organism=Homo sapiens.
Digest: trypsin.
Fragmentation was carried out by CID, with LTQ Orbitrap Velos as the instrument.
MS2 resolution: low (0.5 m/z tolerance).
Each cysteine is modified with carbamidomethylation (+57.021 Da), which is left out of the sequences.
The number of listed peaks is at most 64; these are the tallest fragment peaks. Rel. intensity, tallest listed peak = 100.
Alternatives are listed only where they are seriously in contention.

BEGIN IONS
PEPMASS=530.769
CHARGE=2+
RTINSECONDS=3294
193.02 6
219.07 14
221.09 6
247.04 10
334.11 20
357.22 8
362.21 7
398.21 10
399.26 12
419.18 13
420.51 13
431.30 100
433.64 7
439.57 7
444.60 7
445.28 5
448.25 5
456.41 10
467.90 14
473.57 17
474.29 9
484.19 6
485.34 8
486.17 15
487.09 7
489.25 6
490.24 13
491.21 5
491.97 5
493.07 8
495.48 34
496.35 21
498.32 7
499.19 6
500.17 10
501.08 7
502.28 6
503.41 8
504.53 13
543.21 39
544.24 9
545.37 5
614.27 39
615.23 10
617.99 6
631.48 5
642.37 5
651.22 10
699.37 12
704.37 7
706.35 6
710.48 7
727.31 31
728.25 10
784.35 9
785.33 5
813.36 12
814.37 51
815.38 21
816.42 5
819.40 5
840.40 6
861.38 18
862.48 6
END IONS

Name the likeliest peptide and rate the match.
1. GYILQEDGR[Label:13C(6)15N(4)] (confidence 0.99)

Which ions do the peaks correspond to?
193.02: a(2) | 221.09: b(2) | 334.11: b(3) | 357.22: y(3) | 486.17: y(4) | 614.27: y(5) | 615.23: y(5)+i | 704.37: b(6) | 727.31: y(6) | 728.25: y(6)+i | 819.40: b(7) | 840.40: y(7)